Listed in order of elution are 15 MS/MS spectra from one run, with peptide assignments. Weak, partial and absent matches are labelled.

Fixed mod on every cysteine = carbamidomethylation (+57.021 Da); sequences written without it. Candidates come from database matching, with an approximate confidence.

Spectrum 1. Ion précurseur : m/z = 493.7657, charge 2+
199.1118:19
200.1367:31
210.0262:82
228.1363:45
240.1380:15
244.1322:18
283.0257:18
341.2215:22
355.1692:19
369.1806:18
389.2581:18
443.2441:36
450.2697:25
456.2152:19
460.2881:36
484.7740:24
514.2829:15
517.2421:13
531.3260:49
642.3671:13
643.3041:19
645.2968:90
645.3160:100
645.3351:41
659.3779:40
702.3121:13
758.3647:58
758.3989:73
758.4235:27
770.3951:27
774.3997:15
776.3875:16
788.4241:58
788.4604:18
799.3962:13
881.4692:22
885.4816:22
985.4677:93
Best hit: TPEQAATLR
Estimated probability: 98%
What each peak is: y3 389.2581, y8 2+ 443.2441, b4 456.2152, y4 460.2881, y5 531.3260, y6-NH3 642.3671, y6 659.3779, y7 788.4241, y8 885.4816

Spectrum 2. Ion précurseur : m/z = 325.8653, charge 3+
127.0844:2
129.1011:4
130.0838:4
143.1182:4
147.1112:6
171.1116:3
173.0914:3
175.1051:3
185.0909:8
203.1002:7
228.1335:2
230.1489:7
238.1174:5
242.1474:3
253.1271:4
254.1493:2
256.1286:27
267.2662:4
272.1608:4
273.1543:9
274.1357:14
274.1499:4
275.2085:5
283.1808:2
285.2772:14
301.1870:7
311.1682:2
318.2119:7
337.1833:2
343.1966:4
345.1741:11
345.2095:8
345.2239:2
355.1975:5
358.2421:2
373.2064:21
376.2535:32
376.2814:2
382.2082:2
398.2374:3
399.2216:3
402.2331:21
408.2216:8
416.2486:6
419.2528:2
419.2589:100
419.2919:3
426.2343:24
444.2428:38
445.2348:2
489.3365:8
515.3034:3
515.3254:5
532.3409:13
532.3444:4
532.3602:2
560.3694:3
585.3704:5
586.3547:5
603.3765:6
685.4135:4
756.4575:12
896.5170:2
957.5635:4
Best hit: TTAVNITKK
Estimated probability: 99%
What each peak is: y1-H2O 129.1011, y1-NH3 130.0838, y1 147.1112, a2 175.1051, b2-H2O 185.0909, b2 203.1002, int(TAV-H2O) 254.1493, b3-H2O 256.1286, int(TAV) 272.1608, b3 274.1357, y2 275.2085, a4 345.2095, b4-H2O 355.1975, y3-H2O 358.2421, b4 373.2064, y3 376.2535, int(AVNI) 398.2374, y4 489.3365, y5-H2O 585.3704, y5-NH3 586.3547, y5 603.3765, y6-NH3 685.4135, y7-NH3 756.4575

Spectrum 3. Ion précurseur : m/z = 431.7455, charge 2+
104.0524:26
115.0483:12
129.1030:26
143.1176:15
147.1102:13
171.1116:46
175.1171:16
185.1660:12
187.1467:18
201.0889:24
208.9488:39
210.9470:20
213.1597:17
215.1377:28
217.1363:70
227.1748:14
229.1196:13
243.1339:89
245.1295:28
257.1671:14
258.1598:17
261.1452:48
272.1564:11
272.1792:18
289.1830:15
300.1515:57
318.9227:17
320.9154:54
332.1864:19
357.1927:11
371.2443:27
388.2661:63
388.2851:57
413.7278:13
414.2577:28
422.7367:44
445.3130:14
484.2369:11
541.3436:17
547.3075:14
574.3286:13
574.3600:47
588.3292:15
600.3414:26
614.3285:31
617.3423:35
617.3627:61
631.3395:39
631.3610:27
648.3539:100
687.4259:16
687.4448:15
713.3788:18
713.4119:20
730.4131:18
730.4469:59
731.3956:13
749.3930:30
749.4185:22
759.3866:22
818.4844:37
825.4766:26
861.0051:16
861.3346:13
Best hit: unidentified

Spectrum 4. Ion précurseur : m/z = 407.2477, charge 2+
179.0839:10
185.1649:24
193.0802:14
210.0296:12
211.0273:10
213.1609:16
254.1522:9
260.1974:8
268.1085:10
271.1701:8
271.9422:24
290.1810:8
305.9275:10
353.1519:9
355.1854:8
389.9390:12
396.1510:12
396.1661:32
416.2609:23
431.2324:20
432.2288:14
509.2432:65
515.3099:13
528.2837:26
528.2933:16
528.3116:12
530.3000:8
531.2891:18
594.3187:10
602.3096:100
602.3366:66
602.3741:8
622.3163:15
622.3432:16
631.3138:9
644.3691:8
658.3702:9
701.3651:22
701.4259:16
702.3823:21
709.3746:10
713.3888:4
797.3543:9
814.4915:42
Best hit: unassigned

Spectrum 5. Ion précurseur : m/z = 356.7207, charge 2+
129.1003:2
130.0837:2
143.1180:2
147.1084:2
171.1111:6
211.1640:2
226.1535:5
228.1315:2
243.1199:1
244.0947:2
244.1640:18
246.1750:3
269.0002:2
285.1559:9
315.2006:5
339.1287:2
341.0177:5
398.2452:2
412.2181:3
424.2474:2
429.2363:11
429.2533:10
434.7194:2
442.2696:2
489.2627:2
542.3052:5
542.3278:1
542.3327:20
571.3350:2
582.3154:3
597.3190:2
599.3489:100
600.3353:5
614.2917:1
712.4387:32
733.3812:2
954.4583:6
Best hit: LGINAPK
Estimated probability: 45%
Also possible: IGINAPK [45%]
I/L variants: identical fragment masses.
What each peak is for the first candidate: y1-H2O 129.1003, y1-NH3 130.0837, a2 143.1180, b2 171.1111, y2-H2O 226.1535, int(IN) 228.1315, y2 244.1640, int(GIN) 285.1559, y3 315.2006, b4 398.2452, y4-NH3 412.2181, y5 542.3278, y6-NH3 582.3154, y6 599.3489

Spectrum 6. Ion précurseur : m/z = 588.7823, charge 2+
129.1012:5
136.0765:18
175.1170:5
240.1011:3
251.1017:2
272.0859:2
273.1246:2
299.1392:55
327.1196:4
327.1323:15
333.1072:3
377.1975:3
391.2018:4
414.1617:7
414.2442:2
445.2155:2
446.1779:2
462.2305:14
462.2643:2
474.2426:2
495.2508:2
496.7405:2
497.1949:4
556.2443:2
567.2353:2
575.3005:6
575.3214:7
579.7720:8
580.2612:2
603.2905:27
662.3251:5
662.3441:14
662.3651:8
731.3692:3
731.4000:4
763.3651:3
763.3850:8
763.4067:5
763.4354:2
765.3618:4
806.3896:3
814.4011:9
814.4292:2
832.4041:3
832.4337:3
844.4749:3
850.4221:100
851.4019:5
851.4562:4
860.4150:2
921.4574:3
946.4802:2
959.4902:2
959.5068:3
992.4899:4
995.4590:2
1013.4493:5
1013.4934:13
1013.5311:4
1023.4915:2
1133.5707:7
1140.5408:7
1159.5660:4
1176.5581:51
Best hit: YYSTSIATDR
Estimated probability: 98%
What each peak is: imm(Y) 136.0765, y1 175.1170, int(YS) 251.1017, y2-NH3 273.1246, a2 299.1392, b2 327.1323, b3 414.1617, y4 462.2305, b4-H2O 497.1949, y5 575.3214, p-H2O 2+ 579.7720, p-NH3 2+ 580.2612, y6 662.3441, y7 763.3850, y8-H2O 832.4041, y8 850.4221, y9-H2O 995.4590, y9 1013.4934

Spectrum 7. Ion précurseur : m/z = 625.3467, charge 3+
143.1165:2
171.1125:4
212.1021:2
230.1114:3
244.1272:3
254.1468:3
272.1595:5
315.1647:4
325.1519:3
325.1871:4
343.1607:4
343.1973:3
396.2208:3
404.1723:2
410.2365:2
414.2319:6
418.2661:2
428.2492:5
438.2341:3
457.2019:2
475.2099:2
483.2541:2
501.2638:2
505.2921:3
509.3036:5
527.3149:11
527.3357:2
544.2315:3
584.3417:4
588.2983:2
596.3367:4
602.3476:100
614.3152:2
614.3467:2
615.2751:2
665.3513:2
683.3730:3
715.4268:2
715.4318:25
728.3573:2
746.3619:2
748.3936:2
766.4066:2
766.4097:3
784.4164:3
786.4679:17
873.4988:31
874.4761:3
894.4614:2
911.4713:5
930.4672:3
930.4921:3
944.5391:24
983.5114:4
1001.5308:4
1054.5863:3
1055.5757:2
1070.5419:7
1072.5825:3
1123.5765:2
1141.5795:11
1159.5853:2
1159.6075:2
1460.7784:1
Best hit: VATAALSSTQASAIPSGTLK
Estimated probability: 99%
What each peak is: a2 143.1165, b2 171.1125, int(TQ-H2O) 212.1021, int(TQ) 230.1114, int(ATA) 244.1272, b3-H2O 254.1468, b3 272.1595, int(ATAA) 315.1647, b4-H2O 325.1871, int(PSGT) 343.1607, b4 343.1973, b5-H2O 396.2208, int(SSTQ) 404.1723, b5 414.2319, y4 418.2661, y9-H2O 2+ 428.2492, y5 505.2921, b6-H2O 509.3036, b6 527.3149, y6-H2O 584.3417, b7-H2O 596.3367, y6 602.3476, b7 614.3467, y14-H2O 2+ 665.3513, b8-H2O 683.3730, y7 715.4318, y16 2+ 766.4097, b9-H2O 784.4164, y8 786.4679, y9 873.4988, b10 930.4921, y10 944.5391, b11-H2O 983.5114, b11 1001.5308, y11-H2O 1054.5863, y11-NH3 1055.5757, b12-H2O 1070.5419, y11 1072.5825, b13-H2O 1141.5795, b13 1159.5853, y15 1460.7784

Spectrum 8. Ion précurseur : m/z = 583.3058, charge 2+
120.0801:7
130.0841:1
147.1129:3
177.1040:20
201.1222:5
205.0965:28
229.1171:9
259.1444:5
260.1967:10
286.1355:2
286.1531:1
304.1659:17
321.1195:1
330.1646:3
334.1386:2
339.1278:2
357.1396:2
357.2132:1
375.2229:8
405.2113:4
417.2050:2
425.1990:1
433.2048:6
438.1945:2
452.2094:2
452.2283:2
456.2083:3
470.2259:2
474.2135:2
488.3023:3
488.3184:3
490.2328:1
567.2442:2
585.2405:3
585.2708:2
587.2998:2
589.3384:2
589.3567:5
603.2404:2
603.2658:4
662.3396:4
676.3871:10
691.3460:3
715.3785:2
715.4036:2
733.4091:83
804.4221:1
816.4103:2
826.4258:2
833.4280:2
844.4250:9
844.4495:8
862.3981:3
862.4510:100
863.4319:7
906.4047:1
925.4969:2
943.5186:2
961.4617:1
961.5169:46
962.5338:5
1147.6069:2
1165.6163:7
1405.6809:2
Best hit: GFVEGSTLDLK
Estimated probability: 99%
What each peak is: imm(F) 120.0801, y1-NH3 130.0841, y1 147.1129, a2 177.1040, int(VE-CO) 201.1222, b2 205.0965, int(VE) 229.1171, y2 260.1967, b3-H2O 286.1531, b3 304.1659, int(TLD) 330.1646, y3-H2O 357.2132, y3 375.2229, a4 405.2113, b4 433.2048, y4 488.3023, b5 490.2328, y5 589.3567, y6 676.3871, y7-H2O 715.4036, y7 733.4091, y8-H2O 844.4495, y8 862.4510, y9-H2O 943.5186, y9 961.5169, p 1165.6163

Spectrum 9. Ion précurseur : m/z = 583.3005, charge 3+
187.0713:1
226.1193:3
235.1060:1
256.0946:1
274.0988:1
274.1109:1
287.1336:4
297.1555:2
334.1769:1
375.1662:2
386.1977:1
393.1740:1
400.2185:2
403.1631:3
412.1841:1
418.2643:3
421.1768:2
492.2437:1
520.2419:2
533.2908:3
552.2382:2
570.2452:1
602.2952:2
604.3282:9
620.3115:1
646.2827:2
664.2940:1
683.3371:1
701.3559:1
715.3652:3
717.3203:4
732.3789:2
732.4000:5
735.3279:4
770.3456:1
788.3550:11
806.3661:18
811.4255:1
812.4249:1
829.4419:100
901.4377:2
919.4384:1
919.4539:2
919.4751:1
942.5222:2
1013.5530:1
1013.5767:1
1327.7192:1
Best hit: ADSFVGSAAIPQADGTLK
Estimated probability: 99%
What each peak is: b2 187.0713, int(PQ) 226.1193, int(SF) 235.1060, b3-H2O 256.0946, b3 274.0988, int(GSAA) 287.1336, int(PQA) 297.1555, int(SFV) 334.1769, a4 393.1740, b4-H2O 403.1631, int(PQAD) 412.1841, y4 418.2643, b4 421.1768, a5 492.2437, b5 520.2419, y5 533.2908, y6 604.3282, b7-H2O 646.2827, b7 664.2940, y7-NH3 715.3652, b8-H2O 717.3203, y7 732.3789, b8 735.3279, b9-H2O 788.3550, b9 806.3661, y8-H2O 811.4255, y8-NH3 812.4249, y8 829.4419, b10-H2O 901.4377, b10 919.4539, y9 942.5222, y10 1013.5530, y14 1327.7192

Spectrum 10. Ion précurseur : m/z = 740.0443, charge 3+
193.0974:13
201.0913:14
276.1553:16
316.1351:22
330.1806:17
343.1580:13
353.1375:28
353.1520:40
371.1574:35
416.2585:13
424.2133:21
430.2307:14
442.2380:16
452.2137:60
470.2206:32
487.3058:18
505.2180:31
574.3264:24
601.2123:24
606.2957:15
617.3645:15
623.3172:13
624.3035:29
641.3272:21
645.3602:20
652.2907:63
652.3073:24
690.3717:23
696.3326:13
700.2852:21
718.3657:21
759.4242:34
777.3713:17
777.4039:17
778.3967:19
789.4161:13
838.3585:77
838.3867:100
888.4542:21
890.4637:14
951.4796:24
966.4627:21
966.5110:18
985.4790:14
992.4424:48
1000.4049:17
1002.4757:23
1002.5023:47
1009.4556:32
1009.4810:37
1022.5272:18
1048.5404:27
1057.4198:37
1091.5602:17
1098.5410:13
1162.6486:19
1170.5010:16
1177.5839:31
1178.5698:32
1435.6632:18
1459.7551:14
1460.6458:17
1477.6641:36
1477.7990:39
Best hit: none found

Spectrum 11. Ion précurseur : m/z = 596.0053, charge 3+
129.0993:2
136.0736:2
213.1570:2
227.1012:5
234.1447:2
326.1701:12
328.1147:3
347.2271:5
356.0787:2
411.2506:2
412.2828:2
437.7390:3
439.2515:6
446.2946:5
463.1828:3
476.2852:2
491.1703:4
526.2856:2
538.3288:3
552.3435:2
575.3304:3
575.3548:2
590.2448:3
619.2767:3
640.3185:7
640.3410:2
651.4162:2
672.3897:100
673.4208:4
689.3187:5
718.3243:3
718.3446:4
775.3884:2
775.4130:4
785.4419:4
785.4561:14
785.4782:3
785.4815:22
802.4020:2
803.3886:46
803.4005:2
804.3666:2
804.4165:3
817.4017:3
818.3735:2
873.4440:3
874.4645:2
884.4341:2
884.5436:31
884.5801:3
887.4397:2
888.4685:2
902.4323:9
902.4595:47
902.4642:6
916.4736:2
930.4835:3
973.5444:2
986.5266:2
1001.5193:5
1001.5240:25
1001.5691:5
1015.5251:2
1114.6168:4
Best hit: LAKPDDYVVLPEVISK
Estimated probability: 99%
What each peak is: imm(Y) 136.0736, int(VL) 213.1570, int(PE) 227.1012, y2 234.1447, int(PEV) 326.1701, int(PDD) 328.1147, y3 347.2271, int(VLPE) 439.2515, y4 446.2946, int(PEVIS) 526.2856, y5 575.3304, int(PDDYV) 590.2448, y6 672.3897, y7 785.4782, b7 803.3886, a8 874.4645, b8-H2O 884.4341, y8 884.5436, b8 902.4595, b9 1001.5240, b10 1114.6168

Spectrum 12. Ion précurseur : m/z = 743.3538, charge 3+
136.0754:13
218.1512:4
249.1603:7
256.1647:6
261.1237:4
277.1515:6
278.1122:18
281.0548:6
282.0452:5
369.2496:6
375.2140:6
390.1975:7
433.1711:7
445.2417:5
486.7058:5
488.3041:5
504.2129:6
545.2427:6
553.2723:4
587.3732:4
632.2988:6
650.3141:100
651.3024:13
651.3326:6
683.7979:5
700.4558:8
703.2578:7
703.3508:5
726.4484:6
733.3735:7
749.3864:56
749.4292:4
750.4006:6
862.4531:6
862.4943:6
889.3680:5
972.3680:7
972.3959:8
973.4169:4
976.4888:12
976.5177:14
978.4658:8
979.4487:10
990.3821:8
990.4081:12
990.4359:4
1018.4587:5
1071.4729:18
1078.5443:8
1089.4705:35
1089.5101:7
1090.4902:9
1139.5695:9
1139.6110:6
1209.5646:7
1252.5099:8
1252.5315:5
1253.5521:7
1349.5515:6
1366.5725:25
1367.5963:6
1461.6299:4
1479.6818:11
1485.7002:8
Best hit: APTPDYDETVYNIVPYGDAK
Estimated probability: 99%
What each peak is: imm(Y) 136.0754, y2 218.1512, int(PY) 261.1237, int(YN) 278.1122, y4 390.1975, int(PYGD) 433.1711, int(PYGDA) 504.2129, y5 553.2723, y6-H2O 632.2988, y6 650.3141, y7 749.3864, y8 862.4531, b8 889.3680, b9-H2O 972.3959, y9 976.5177, b9 990.4081, b10-H2O 1071.4729, b10 1089.4705, y10 1139.5695, b11 1252.5315, b12-NH3 1349.5515, b12 1366.5725, b13-H2O 1461.6299, b13 1479.6818

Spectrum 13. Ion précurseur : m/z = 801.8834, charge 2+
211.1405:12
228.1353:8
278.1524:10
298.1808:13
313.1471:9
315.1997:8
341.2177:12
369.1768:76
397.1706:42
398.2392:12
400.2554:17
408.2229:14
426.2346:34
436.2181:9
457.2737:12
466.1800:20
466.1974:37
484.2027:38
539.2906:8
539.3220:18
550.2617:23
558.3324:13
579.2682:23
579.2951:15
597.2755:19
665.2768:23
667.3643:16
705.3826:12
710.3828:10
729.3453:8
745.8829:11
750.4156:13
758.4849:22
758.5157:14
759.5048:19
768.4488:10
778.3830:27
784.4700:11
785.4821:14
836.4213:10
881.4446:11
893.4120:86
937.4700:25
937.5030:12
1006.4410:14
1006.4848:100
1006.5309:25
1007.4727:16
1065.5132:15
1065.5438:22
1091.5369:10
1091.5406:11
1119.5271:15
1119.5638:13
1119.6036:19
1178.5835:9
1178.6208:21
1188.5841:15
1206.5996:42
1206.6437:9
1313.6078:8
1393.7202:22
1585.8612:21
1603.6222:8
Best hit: [-17.0265]-QEGVSIIDIDNGTMK
Estimated probability: 99%
What each peak is: y2 278.1524, a4 369.1768, b4 397.1706, y4 436.2181, b5-H2O 466.1974, b5 484.2027, y5 550.2617, b6-H2O 579.2682, b7 710.3828, y7 778.3830, y8 893.4120, y9 1006.4848, y10 1119.5638, y11-H2O 1188.5841, y11 1206.5996

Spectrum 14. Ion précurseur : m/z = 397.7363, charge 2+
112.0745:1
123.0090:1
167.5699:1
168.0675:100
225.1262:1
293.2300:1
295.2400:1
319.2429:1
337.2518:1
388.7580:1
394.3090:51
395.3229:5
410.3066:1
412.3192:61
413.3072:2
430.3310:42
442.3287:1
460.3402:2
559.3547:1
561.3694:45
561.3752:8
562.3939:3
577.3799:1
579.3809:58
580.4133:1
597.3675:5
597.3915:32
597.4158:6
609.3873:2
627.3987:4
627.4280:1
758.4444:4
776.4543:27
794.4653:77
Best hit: unidentified

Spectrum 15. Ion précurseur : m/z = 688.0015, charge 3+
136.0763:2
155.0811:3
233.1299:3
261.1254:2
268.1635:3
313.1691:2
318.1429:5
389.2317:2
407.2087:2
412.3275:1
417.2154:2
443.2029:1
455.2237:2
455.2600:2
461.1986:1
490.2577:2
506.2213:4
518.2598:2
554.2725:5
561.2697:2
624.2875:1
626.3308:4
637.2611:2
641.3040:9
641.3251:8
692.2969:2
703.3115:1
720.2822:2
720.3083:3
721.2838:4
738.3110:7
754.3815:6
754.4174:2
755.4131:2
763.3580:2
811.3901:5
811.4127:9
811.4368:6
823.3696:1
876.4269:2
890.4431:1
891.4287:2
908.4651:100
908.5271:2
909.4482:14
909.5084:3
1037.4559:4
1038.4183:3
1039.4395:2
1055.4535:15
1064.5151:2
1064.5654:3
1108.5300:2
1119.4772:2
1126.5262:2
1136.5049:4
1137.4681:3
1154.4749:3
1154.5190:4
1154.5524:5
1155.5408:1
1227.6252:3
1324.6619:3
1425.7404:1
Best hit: YDLNMTPYGVPGLSFMTR
Estimated probability: 99%
What each peak is: imm(Y) 136.0763, int(PG) 155.0811, int(PY-CO) 233.1299, int(PY) 261.1254, int(PGL) 268.1635, int(PYG) 318.1429, y3 407.2087, int(PYGV) 417.2154, b4 506.2213, y4 554.2725, y5-NH3 624.2875, b5 637.2611, y5 641.3040, b6-H2O 720.3083, b6-NH3 721.2838, b6 738.3110, y6 754.3815, y7 811.4127, y8-H2O 890.4431, y8-NH3 891.4287, y8 908.4651, b9-H2O 1037.4559, b9-NH3 1038.4183, b9 1055.4535, y10 1064.5654, a10 1126.5262, b10-H2O 1136.5049, b10 1154.5190, y11 1227.6252, y12 1324.6619, y13 1425.7404

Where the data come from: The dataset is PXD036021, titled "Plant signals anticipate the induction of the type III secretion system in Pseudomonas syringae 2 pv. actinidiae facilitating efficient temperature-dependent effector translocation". Derived from Pseudomonas syringae. Culture supernatants concentrated (3 kDa), acetone precipitated, solubilized in urea/thiourea/CHAPS, trypsin digested; micro-LC C18, TripleTOF 5600+, DDA and DIA (SWATH) label-free. Proteins were subjected to digestion with trypsin. Source instrument: TripleTOF 5600.